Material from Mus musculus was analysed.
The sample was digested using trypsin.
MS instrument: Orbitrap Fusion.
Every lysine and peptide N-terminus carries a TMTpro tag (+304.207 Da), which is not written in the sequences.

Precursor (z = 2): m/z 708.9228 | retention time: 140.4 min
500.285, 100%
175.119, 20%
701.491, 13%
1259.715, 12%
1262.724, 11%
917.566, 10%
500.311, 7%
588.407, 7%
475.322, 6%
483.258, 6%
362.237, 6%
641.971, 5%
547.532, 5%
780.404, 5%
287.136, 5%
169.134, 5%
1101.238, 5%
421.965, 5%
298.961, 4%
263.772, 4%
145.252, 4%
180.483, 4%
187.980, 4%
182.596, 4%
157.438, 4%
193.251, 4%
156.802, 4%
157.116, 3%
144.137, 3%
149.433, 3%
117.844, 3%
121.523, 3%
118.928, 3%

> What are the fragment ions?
[(175.119, "y1"), (500.285, "y4"), (362.237, "b1"), (475.322, "b2"), (588.407, "b3"), (701.491, "b4"), (917.566, "b6"), (287.136, "y2-17"), (483.258, "y4-17")]

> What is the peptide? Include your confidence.
GLLLTDPVER
Conf.: very strong, 99%
Alternative assignments: nothing close